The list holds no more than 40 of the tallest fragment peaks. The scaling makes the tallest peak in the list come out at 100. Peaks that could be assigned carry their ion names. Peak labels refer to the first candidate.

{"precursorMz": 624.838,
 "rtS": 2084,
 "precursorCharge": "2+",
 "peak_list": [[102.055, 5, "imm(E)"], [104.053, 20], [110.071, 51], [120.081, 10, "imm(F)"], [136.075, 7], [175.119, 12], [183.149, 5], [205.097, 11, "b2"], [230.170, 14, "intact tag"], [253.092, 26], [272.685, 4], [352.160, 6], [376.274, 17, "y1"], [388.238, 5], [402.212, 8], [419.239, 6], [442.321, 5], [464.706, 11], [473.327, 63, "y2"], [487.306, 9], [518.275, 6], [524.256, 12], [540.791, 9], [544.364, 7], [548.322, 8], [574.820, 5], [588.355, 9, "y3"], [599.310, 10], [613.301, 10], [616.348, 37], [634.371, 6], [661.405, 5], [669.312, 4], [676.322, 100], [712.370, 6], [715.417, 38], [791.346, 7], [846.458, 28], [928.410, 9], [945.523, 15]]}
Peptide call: FGVEDLDPK(+229.16) (confidence 0.99)
Mods: a TMT 6/10/11-plex tag on K9
Calculated monoisotopic mass: 1247.6601 Da
Matched intensity: 20%
Bond coverage: 4 of 8
Residues the ladder does not order: F1-G2, V3-L6

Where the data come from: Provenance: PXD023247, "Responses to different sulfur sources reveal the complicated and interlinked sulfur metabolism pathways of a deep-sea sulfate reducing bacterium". Derived from Oceanidesulfovibrio marinus. A sulfate-reducing bacterium isolated from deep-sea cold seep sediment was grown in sulfate-reducing medium with different added sulfur sources (sulfate, thiosulfate, sulfite, sulfide) or incubated in situ at a cold seep versus the laboratory, and its proteome was compared by TMT-labelled quantitative proteomics. The runs are high-pH reverse-phase fractions of a pooled TMT-labelled peptide mixture. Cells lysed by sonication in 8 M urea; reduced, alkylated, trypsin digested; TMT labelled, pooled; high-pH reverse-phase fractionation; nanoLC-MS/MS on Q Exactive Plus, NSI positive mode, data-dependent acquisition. The sample: run type: fraction series; strain: CS1; material: cells. Protease for the digest: trypsin. The spectra come from Q Exactive Plus, and fragmentation was by HCD.